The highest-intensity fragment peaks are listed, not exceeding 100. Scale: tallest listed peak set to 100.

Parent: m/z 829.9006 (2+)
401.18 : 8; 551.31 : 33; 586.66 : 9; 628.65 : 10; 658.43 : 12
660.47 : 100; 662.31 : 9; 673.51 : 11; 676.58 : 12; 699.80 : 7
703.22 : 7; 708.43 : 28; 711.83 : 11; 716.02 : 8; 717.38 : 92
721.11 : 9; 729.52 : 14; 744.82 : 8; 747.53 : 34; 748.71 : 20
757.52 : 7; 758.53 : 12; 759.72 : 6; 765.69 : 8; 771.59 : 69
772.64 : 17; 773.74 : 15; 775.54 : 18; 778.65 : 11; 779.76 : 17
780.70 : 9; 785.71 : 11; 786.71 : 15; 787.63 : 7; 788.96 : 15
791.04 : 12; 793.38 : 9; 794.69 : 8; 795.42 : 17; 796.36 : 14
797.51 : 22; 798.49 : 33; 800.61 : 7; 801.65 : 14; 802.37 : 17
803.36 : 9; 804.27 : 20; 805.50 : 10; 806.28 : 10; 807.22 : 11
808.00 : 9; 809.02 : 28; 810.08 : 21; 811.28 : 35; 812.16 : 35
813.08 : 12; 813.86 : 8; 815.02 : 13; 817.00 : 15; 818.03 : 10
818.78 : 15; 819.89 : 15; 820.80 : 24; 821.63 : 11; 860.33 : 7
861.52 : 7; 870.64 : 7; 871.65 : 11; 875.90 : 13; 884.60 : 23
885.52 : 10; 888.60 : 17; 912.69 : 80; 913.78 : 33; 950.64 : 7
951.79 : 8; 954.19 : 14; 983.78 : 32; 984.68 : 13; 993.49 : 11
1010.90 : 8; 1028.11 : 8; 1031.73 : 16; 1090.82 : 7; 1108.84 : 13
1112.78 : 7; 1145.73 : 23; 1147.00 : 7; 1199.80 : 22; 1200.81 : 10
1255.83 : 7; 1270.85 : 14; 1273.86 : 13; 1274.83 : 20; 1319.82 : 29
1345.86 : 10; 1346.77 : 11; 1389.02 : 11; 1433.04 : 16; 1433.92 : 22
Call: IISAENM(ox)IGYSETSK [99%]
Modifications: oxidation on M7
Molecular formula: C70H115N17O27S
Monoisotopic mass: 1657.7869 Da
Cleavages seen: 7 of 14
Measured neutral mass: 1657.787 Da
Stretches of unproven order: I1-S3, G9-Y10, S11-K15
What each peak is: y5 at 551.31; b6 at 628.65; y12++ at 673.51; b7-H2O at 757.52; b7-NH3 at 758.53; b7-NH3 M+1 at 759.72; y7 at 771.59; y7 M+1 at 772.64; b7 at 775.54; b8-H2O at 870.64; b8-NH3 at 871.65; y8 at 884.60; y8 M+1 at 885.52; b8 at 888.60; y9 at 1031.73; b10-H2O at 1090.82; b10 at 1108.84; y10 at 1145.73; y11 at 1274.83; y12 at 1345.86

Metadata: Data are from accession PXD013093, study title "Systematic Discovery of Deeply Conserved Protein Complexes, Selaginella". The origin of the sample is Selaginella moellendorffii. Sample details: run type: fraction series; material: green tissue; extract: native protein extract, size exclusion chromatography; fraction: SEC fraction 04. Enzymatic digestion was performed using trypsin. Analysis was carried out on Orbitrap Fusion Lumos. The fragment scans are low resolution (about ±0.5 m/z).